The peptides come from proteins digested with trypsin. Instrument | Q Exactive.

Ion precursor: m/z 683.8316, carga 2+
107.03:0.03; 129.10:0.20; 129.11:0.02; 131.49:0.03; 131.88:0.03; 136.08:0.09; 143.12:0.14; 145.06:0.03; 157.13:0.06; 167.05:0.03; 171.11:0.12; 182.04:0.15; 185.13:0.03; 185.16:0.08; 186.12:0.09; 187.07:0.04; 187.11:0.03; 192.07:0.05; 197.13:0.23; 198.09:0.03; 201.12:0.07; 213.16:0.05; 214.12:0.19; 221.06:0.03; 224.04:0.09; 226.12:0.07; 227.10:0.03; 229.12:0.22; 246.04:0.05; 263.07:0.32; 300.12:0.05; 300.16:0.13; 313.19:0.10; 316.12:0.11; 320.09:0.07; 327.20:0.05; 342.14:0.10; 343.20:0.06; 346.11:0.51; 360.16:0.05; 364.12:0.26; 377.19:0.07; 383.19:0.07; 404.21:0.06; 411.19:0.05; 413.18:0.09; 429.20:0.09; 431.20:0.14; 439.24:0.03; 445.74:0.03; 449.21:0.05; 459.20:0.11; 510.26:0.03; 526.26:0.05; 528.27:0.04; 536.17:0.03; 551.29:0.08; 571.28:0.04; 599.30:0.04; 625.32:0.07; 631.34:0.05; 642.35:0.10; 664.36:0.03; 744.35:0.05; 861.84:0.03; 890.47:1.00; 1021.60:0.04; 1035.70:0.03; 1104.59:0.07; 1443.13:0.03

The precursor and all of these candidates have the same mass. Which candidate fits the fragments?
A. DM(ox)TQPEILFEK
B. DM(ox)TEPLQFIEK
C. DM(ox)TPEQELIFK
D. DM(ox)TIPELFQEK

The answer is DM(ox)TIPELFQEK, option D.

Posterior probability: 99%
Annotated peaks:
129.10  y1-H2O
263.07  b2
300.12  b3-CH4SO
346.11  b3-H2O
364.12  b3
404.21  y3
445.74  y7++
459.20  b4-H2O
510.26  b5-CH4SO
551.29  y4
664.36  y5
890.47  y7
1104.59  y9